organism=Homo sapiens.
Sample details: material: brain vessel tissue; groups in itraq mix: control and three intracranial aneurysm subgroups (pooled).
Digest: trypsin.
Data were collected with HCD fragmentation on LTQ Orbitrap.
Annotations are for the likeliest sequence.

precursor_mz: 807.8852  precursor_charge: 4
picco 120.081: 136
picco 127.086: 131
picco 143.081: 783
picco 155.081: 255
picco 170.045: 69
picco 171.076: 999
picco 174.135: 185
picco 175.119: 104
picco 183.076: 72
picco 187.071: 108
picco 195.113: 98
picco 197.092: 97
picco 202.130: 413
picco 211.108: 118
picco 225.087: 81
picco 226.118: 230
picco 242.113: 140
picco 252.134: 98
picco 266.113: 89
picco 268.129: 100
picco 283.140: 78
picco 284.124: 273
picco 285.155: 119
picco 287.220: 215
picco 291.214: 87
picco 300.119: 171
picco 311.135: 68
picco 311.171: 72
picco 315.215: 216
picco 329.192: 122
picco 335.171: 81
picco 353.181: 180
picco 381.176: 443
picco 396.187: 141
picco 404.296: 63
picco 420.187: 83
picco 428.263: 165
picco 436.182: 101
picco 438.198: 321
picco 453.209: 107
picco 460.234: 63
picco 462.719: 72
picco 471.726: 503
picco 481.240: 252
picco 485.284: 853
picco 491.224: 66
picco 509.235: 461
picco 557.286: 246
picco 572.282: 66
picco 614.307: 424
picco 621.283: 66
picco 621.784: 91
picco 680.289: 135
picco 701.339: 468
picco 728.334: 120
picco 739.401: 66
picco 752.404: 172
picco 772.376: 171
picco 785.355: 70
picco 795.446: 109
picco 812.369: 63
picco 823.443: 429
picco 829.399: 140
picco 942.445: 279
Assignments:
* 175.119 = y1 +R
* 329.192 = y3 +GP
* 460.234 = y4 +M
* 557.286 = y5 +P
* 614.307 = y6 +G
* 701.339 = y7 +S
* 772.376 = y8 +A
* 829.399 = y9 +G
* 942.445 = y10 +P[Oxidation]
* 471.726 = y10(2+)
* 621.283 = y13(2+) +P[Oxidation]GE
* 202.130 = b1 +[iTRAQ4plex]-G
* 315.215 = b2 +L
* 428.263 = b3 +P[Oxidation]
* 485.284 = b4 +G
* 752.404 = b7 +PP[Oxidation]G
* 823.443 = b8 +A
* 812.369 = y9-NH3
* 462.719 = y10-H2O(2+)
* 174.135 = a1
* 287.220 = a2
* 795.446 = a8
* 127.086 = int GP-CO
* 143.081 = int P[Oxidation]G-CO
* 155.081 = int GP
* 171.076 = int P[Oxidation]G
* 187.071 = int GE
* 195.113 = int PP
* 211.108 = int PP[Oxidation]
* 226.118 = int PQ
* 242.113 = int P[Oxidation]GA
* 252.134 = int GPP
* 266.113 = int PGE-H2O
* 268.129 = int P[Oxidation]GP
* 283.140 = int GPQ
* 284.124 = int PGE
* 300.119 = int GEP[Oxidation]
* 381.176 = int P[Oxidation]GPP[Oxidation]
* 396.187 = int P[Oxidation]GPQ
* 438.198 = int P[Oxidation]GPP[Oxidation]G
* 453.209 = int P[Oxidation]GPQG
* 509.235 = int P[Oxidation]GPP[Oxidation]GA
* 120.081 = immonium F
* 621.784 = y13(2+) isotope
Peptide: [iTRAQ4plex]-GLP[Oxidation]GPP[Oxidation]GAP[Oxidation]GPQGFQGPPGEP[Oxidation]GEP[Oxidation]GASGPMGPR
Estimated probability: 30%
Alternatives: [iTRAQ4plex]-GLP[Oxidation]GPP[Oxidation]GAPGPQGFQGPP[Oxidation]GEP[Oxidation]GEP[Oxidation]GASGPMGPR - 30%; [iTRAQ4plex]-GLP[Oxidation]GPP[Oxidation]GAP[Oxidation]GPQGFQGPP[Oxidation]GEPGEP[Oxidation]GASGPMGPR - 5%
The peaks do not settle the modification site.